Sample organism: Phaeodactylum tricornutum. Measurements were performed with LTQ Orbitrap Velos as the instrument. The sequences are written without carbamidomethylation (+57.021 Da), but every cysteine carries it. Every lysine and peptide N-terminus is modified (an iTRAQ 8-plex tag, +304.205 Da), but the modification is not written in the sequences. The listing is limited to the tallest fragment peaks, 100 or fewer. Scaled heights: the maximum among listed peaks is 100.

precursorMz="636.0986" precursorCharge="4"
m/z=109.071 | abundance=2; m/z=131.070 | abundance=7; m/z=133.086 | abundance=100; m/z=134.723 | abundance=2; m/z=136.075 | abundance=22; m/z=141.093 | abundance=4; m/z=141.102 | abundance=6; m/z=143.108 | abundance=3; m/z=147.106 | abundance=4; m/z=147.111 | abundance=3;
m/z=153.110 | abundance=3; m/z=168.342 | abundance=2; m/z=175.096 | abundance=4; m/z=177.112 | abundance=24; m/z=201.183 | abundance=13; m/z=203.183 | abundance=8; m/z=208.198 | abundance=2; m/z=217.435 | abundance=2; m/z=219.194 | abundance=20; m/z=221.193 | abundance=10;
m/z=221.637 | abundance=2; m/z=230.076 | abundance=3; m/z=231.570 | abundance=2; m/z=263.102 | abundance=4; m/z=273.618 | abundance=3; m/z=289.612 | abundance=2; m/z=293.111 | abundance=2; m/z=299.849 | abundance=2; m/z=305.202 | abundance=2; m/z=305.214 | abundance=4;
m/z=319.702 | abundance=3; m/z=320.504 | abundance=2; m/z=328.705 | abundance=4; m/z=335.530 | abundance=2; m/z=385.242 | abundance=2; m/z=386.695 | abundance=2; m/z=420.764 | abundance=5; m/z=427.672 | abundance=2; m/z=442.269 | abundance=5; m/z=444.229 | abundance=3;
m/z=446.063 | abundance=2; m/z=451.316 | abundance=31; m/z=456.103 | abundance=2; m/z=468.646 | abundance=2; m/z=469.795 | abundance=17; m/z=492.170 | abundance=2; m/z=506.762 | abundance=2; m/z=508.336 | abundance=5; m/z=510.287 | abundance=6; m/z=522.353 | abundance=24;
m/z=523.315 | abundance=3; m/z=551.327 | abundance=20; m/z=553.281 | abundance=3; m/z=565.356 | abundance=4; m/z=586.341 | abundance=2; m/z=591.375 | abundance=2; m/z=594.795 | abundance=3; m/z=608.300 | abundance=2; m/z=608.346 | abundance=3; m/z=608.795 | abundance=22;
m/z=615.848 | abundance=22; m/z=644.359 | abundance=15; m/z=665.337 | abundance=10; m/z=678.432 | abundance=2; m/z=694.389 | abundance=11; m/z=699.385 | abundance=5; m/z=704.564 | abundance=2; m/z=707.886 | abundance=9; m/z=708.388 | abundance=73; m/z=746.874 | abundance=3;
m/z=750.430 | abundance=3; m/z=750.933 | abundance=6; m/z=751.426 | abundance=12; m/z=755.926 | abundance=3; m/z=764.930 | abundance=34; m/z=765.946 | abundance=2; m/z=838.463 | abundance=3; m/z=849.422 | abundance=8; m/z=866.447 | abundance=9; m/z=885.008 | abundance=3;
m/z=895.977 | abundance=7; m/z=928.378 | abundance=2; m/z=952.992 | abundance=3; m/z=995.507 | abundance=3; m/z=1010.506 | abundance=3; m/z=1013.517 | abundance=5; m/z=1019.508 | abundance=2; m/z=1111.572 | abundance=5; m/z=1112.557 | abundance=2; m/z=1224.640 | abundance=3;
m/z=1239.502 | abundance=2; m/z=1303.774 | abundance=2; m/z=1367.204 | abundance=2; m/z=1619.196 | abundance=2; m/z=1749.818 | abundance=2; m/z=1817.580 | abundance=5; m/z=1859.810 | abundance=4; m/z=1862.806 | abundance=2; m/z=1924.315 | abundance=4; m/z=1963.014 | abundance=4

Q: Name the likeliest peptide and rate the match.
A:
1. SGGKYEGQLFDNDAK 0.99

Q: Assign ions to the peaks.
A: 136.075 Y immonium, 230.076 int DN, 263.102 int FD, 293.111 int YE, 305.214 cleaved tag, 451.316 y1, 469.795 b4++, 492.170 int FDND, 522.353 y2, 551.327 b5++, 615.848 b6++, 644.359 b7++, 699.385 b8-H2O++, 708.388 b8++, 751.426 y4, 755.926 b9-H2O++, 764.930 b9++, 838.463 b10++, 849.422 y5-NH3, 866.447 y5, 895.977 b11++, 952.992 b12++, 995.507 y6-H2O, 1010.506 b13++, 1013.517 y6

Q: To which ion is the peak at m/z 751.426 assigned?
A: The peak at m/z 751.426 belongs to y4, i.e. the last 4 residues (NDAK), charge 1+.

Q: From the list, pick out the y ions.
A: y1, y2, y4, y5 and y6.

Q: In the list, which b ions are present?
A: b4, b5, b6, b7, b8, b9, b10, b11, b12 and b13.